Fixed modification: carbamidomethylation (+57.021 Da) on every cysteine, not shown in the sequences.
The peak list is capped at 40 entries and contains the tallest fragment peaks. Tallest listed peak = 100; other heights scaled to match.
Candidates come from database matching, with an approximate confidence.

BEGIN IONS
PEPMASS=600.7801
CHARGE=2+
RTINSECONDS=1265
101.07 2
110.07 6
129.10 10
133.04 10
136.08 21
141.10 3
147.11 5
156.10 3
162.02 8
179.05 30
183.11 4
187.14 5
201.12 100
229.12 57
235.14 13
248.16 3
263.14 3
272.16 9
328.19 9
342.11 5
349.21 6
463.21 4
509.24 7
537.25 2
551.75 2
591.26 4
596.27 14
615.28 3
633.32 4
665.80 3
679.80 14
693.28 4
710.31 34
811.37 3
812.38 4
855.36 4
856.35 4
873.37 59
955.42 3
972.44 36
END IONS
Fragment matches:
a2: 201.12
y7: 873.37
b2: 229.12
y8: 972.44
y6: 710.31
immonium Y: 136.08
y5: 596.27
int(VY-CO): 235.14
immonium C(cam): 133.04
y1-H2O: 129.10
b3: 328.19
y4: 509.24
y3: 349.21
y1: 147.11
y6-NH3: 693.28
y7-NH3: 856.35
y7-H2O: 855.36
int(VY): 263.14
y2: 248.16
y8-NH3: 955.42
Possible sequences:
* DIVYNSCTTK (99%)
Modified residues: only the fixed ones; Molecular formula: C50H81N13O19S; Theoretical neutral mass: 1199.5492 Da; Matched intensity: 77%; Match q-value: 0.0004

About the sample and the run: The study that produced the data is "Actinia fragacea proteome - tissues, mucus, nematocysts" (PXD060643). The sample was sourced from Actinia fragacea. Protease: trypsin. Instrument and fragmentation method: Q Exactive HF, HCD.